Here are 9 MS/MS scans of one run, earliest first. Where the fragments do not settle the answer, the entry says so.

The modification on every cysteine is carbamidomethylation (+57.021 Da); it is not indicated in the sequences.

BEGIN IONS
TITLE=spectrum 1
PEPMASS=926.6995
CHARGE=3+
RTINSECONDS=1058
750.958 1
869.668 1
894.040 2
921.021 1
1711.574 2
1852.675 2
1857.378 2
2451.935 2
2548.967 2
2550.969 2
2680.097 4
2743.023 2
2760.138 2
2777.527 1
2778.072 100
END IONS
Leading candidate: ATGPPSQNSNIGTGRGS(+79.97)EGDCS(+79.97)PEDK
How sure: very low
Competing matches: ATGPPSQNSNIGT(+79.97)GRGSEGDCS(+79.97)PEDK (very low); ATGPPS(+79.97)QNSNIGTGRGSEGDCS(+79.97)PEDK (very low); ATGPPSQNS(+79.97)NIGTGRGSEGDCS(+79.97)PEDK (very low)
Explained peaks for the first candidate: prec-H3PO4^3+ (894.040); prec-NH3^3+ (921.021); y15 (1711.574); y22 (2451.935); y23 (2548.967); prec (2778.072)

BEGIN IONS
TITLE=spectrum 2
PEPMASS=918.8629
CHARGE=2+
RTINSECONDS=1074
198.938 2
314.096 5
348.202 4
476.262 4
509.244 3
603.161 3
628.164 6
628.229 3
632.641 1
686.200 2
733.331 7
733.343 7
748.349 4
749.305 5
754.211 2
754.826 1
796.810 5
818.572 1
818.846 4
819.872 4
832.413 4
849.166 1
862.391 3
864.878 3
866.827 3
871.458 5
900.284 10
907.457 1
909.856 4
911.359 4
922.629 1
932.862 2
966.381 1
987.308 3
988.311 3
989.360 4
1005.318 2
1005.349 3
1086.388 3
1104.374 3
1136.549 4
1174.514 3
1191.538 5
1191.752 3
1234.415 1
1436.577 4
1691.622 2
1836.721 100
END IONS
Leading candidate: EDSAY(+79.97)GSQSVEQEAEK
How sure: low
Competing matches: none found
Explained peaks: b3-H2O (314.096); b5-H2O (628.164); y6 (733.331); y14^2+ (796.810); y7 (832.413); b8-H2O (900.284); prec-H2O^2+ (909.856); b9-H2O (987.308); b9-NH3 (988.311); b9 (1005.318); b10-H2O (1086.388); b10 (1104.374); y11-NH3 (1174.514); y11 (1191.538)

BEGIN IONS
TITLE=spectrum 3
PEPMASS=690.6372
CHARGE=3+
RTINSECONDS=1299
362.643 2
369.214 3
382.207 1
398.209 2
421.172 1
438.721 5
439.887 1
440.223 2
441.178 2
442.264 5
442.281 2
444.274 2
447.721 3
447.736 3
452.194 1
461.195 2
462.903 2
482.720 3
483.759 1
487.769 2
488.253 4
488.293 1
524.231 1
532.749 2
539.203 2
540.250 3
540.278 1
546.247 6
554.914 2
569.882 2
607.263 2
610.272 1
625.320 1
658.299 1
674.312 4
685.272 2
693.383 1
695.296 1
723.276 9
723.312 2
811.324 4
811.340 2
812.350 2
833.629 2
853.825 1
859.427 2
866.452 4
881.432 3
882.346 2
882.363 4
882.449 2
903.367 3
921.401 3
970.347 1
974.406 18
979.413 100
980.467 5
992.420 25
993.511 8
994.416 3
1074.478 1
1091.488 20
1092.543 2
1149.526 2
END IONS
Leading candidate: RSS(+79.97)QPSPTAVPASDS(+79.97)PPTK
How sure: very low
Competing matches: RSSQPS(+79.97)PTAVPASDS(+79.97)PPTK (very low); RS(+79.97)SQPSPTAVPASDS(+79.97)PPTK (very low)
Protein: MAP7 domain-containing protein 1 (MAP7D1, Q3KQU3)
Location: 111-129
Explained peaks for the first candidate: internal PTAV (369.214); y4 (442.264); b9-H3PO4^2+ (447.721); b8-H2O^2+ (452.194); b8^2+ (461.195); b4 (539.203); b10^2+ (546.247); y13-H3PO4^2+ (625.320); y13^2+ (674.312); b6 (723.276); y7 (811.324); y9-H3PO4 (881.432); y8 (882.363); b8-H2O (903.367); b9-H2O (974.406); y9 (979.413); b9 (992.420); b10-H3PO4 (993.511); b10 (1091.488); y11 (1149.526)

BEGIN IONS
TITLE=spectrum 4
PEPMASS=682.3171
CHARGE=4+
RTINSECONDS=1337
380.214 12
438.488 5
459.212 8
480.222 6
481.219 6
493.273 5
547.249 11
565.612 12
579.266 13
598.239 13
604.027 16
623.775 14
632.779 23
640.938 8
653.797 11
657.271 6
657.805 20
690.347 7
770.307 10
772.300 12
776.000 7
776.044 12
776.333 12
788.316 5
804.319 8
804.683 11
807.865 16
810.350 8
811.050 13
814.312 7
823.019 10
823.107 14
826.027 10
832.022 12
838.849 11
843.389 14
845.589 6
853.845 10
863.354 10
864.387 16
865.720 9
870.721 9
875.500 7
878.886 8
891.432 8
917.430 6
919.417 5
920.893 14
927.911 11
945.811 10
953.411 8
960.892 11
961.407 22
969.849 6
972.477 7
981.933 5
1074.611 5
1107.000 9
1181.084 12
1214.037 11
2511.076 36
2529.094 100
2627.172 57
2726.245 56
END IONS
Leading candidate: VVTTNYKPVANHQY(+79.97)NIEY(+79.97)ERK
How sure: high
Competing matches: none found
PTMs: phosphorylation on Y14 and phosphorylation on Y18
Chemical formula: C115H178N32O41P2
Matched intensity: 32%
Protein: General transcription factor IIF subunit 2 (GTF2F2, P13984)
Location: 148-168
Explained peaks: y6^2+ (459.212); b9-NH3^2+ (493.273); y19^4+ (632.779); y14^3+ (640.938); y4-H2O (657.271); y10^2+ (770.307); y17^3+ (776.000); y17^3+ isotope (776.333); y5 (804.319); y12-H2O^2+ (853.845); y6 (917.430); y14^2+ (960.892); y18^2+ (1214.037); y19-NH3 (2511.076); y20 (2627.172); prec (2726.245)

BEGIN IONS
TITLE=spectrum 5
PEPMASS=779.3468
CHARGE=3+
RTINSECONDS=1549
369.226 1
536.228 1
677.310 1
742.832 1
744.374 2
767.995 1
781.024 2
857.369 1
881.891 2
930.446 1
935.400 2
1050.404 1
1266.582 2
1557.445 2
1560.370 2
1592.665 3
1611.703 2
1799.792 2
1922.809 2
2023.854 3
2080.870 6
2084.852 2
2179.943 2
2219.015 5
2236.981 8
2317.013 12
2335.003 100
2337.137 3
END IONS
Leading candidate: VGVGTCGIADKPMTQY(+79.97)QDTSK
How sure: moderate
Competing matches: none found
Explained peaks: b8 (744.374); y15^2+ (881.891); b10 (930.446); b17-NH3^2+ (935.400); y8 (1050.404); y13 (1592.665); y16 (1922.809); y17 (2023.854); y18 (2080.870); y19 (2179.943); y20 (2236.981)

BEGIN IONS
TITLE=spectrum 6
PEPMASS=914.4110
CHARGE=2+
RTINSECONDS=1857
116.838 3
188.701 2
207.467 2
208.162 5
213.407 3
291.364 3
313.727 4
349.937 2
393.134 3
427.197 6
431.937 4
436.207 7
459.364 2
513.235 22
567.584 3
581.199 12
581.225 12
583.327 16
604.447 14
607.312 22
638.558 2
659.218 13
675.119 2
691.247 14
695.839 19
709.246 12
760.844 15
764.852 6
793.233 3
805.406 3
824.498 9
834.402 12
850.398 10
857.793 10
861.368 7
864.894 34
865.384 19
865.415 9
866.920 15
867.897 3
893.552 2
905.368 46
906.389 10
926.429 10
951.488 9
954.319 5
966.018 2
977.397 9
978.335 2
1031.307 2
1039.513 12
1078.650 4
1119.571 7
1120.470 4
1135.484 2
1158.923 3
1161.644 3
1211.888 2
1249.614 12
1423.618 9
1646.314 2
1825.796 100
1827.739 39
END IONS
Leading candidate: S(+79.97)PTQSQPAFLATNEEK
How sure: moderate
Competing matches: SPTQS(+79.97)QPAFLATNEEK (very low)
Protein: Coiled-coil domain-containing protein 14 (CCDC14, Q49A88)
Location: 374-389
Explained peaks for the first candidate: b5 (581.199); b6-H2O (691.247); b6 (709.246); prec-H3PO4^2+ (865.415); b9-H3PO4 (926.429); y8 (951.488); b10-H3PO4 (1039.513); y10 (1119.571); b10-NH3 (1120.470); b13 (1423.618)

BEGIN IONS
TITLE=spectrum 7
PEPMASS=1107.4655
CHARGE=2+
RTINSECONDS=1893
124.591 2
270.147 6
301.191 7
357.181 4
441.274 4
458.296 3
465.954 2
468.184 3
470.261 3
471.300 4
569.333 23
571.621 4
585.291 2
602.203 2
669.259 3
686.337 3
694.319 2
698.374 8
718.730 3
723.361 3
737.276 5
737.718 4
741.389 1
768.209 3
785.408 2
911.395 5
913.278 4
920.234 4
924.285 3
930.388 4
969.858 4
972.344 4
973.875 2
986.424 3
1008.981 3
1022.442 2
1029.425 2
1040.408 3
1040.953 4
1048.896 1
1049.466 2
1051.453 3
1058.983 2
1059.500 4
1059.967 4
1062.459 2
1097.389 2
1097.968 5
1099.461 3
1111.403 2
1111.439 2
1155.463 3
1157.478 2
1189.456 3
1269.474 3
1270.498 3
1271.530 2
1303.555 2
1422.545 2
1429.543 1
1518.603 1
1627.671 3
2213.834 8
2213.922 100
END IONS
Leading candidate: DQLLVESCDNEELNSS(+79.97)PGK
How sure: high
Competing matches: none found
PTMs: phosphorylation on S16
Chemical formula: C86H141N24O40PS
Matched intensity: 22%
Protein: Rho guanine nucleotide exchange factor 26 (ARHGEF26, Q96DR7)
Location: 710-728
Explained peaks: y3 (301.191); b3 (357.181); y4 (468.184); b4 (470.261); b5 (569.333); y6 (669.259); b6 (698.374); b7 (785.408); y8 (911.395); y9-H2O (1022.442); y18-H2O^2+ (1040.953); b10-NH3 (1157.478); y11 (1269.474); b11 (1303.555); y12 (1429.543)

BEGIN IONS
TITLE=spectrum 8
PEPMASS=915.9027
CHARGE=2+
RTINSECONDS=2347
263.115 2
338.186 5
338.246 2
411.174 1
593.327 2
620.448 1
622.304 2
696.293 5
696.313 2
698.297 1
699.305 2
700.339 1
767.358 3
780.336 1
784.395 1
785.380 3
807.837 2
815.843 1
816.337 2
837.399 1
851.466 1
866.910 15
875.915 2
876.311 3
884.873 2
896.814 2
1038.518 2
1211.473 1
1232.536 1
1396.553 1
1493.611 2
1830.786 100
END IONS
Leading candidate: SLHPWY(+79.97)GITPTSS(+79.97)PK
How sure: very low
Competing matches: SLHPWYGIT(+79.97)PTSS(+79.97)PK (very low); SLHPWY(+79.97)GITPTS(+79.97)SPK (very low); SLHPWYGIT(+79.97)PTS(+79.97)SPK (very low)
Protein: MICAL-like protein 1 (MICALL1, Q8N3F8)
Location: 459-473
Explained peaks for the first candidate: b3 (338.186); y6 (696.293); y13^2+ (815.843); prec-H3PO4^2+ (866.910); b10 (1232.536); y11 (1396.553); y12 (1493.611); prec (1830.786)

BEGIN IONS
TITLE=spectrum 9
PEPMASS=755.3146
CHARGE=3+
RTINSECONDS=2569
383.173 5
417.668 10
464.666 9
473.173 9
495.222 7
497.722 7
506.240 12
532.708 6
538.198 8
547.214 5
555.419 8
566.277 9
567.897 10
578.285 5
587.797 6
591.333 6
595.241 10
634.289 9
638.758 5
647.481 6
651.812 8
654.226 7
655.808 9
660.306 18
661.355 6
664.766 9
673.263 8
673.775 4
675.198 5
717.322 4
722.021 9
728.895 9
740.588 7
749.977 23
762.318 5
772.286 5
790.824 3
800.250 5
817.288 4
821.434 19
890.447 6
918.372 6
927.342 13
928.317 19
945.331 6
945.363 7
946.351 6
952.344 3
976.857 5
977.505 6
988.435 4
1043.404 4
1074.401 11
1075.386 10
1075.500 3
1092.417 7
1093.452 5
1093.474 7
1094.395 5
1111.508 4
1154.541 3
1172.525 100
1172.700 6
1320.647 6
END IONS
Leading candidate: QRS(+79.97)SDYQFPSS(+79.97)PFTDTLK
How sure: low
Competing matches: QRSS(+79.97)DYQFPSS(+79.97)PFTDTLK (low); QRSSDY(+79.97)QFPSS(+79.97)PFTDTLK (very low)
Protein: Protein TASOR (TASOR, Q9UK61)
Location: 969-986
Explained peaks for the first candidate: b7-NH3^2+ (464.666); b7^2+ (473.173); b8-H3PO4^2+ (497.722); b8-NH3^2+ (538.198); b9^2+ (595.241); b10^2+ (638.758); b5 (654.226); y11^2+ (660.306); b11-H3PO4^2+ (673.263); b6-NH3 (800.250); b6 (817.288); y7 (821.434); y8-H3PO4 (890.447); b7-H2O (927.342); b7-NH3 (928.317); b7 (945.331); b15^2+ (952.344); y9-H3PO4 (977.505); y8 (988.435); b8-H2O (1074.401); b8-NH3 (1075.386); b8 (1092.417); y10 (1172.525)

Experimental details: The origin of the sample is Homo sapiens. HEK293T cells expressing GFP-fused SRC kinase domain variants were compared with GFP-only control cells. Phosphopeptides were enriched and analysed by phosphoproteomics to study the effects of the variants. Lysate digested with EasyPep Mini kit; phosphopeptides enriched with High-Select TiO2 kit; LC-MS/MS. Experimental condition: strain: HEK293T; material: cell lysate; extract: TiO2 phosphopeptide enrichment. Proteolysis was carried out with trypsin.